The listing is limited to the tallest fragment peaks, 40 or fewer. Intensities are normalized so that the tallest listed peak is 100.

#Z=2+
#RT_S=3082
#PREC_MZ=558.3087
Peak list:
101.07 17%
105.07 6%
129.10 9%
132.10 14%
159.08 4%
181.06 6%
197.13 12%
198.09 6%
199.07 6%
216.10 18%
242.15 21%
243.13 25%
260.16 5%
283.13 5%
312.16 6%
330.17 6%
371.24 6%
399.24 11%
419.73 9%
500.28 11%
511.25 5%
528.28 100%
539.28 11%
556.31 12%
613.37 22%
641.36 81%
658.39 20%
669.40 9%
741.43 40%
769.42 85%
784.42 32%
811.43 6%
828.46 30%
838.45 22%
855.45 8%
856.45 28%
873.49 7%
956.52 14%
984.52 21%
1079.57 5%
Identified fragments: 132.10 -> y1 +I | 260.16 -> y2 +Q | 243.13 -> b2 +EI | 399.24 -> b3 +R | 528.28 -> b4 +E | 641.36 -> b5 +L | 769.42 -> b6 +Q | 856.45 -> b7 +S | 984.52 -> b8 +Q | 242.15 -> y2-H2O | 330.17 -> y3-NH3 | 511.25 -> b4-NH3 | 838.45 -> b7-H2O | 419.73 -> b7-H2O(2+) | 371.24 -> a3 | 500.28 -> a4 | 613.37 -> a5 | 741.43 -> a6 | 828.46 -> a7 | 956.52 -> a8 | 198.09 -> int QS-H2O | 216.10 -> int QS | 101.07 -> immonium Q
Candidate peptides:
1. EIRELQSQI | almost certain
Modifications: none
Formula: C47H82N14O17
Calculated monoisotopic mass: 1114.5982 Da
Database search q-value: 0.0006
Source protein: Keratin, type II cytoskeletal 8 (KRT8, P05787)
Residues: 231-239
Measured neutral mass: 1114.603 Da

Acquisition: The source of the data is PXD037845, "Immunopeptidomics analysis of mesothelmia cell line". Species sampled: Homo sapiens. Measurement was carried out with no protease digestion. Mass spectrometer used: Orbitrap Fusion.